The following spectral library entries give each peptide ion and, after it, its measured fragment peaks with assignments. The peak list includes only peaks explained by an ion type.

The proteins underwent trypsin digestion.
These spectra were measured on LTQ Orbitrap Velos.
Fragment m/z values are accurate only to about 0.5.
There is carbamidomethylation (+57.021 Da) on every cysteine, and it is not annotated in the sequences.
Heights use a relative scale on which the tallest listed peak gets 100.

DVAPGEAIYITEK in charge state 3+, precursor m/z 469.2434
187.08 16 "a(2)"
215.04 23 "b(2)"
320.73 11 "b(7)^2"
377.22 62 "y(3) or b(8)^2"
419.12 14 "y(7)^2"
458.97 50 "b(9)^2"
490.21 28 "y(4)"
515.41 15 "b(10)^2"
569.28 14 "b(6)"
596.37 95 "y(11)^2"
630.33 14 "b(12)^2"
640.23 55 "b(7)"
641.20 17 "b(7) 13C"
653.35 100 "y(5)"
654.31 36 "y(5) 13C"
753.33 19 "b(8)"
766.39 13 "y(6)"
How sure: high, 99%

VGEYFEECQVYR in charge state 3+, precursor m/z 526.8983
338.14 69 "y(2)"
363.25 49 "b(6)^2 or y(5)^2"
427.58 50 "y(6)^2 or b(7)^2"
437.28 52 "y(3)"
492.37 69 "y(7)^2"
565.47 82 "y(4) or y(8)^2"
596.25 56 "b(5)"
621.23 46 "b(10)^2"
702.91 31 "b(11)^2 or y(10)-18^2"
725.28 100 "y(5) or b(6)"
854.32 37 "y(6) or b(7)"
How sure: high, 99%

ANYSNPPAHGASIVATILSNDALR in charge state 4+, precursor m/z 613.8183
474.31 22 "y(4)"
588.37 46 "y(5)"
675.36 100 "y(6)"
676.40 32 "y(6) 13C"
776.56 42 "b(16)^2"
788.40 87 "y(7)"
789.43 31 "y(7) 13C"
833.08 37 "b(17)^2"
How sure: high, 99%